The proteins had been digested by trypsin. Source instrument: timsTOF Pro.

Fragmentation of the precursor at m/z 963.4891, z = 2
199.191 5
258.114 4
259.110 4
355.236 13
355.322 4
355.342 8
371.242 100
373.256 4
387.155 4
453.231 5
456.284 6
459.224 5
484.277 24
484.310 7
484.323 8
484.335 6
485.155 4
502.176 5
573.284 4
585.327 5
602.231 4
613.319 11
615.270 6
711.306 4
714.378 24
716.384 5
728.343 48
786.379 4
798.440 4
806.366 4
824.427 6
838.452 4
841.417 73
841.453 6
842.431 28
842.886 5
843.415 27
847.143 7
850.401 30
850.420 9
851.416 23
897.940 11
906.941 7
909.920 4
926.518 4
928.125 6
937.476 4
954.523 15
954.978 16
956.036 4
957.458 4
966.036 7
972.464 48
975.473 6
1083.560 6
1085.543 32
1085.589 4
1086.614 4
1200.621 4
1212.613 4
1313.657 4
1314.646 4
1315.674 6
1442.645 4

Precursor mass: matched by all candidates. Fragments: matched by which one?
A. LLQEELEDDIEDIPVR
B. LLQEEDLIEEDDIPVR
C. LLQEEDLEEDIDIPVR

Selected: B, LLQEEDLIEEDDIPVR. Matches (b and y ions) = 10 for A, 19 for B and 13 for C.

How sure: 99%
Ion assignments: 355.236: b3, 371.242: y3, 456.284: a4, 484.277: b4, 484.323: y4, 502.176: internal-QEED, 585.327: a5, 613.319: b5, 711.306: b6-NH3, 714.378: y6, 728.343: b6, 786.379: y13^2, 841.417: b7, 843.415: y7, 850.401: y14^2, 897.940: y15-H2O^2, 906.941: y15^2, 926.518: a8, 937.476: b8-NH3, 954.523: b8, 954.978: p-NH3^2, 972.464: y8, 1083.560: b9, 1085.543: y9, 1212.613: b10, 1313.657: y11, 1442.645: b12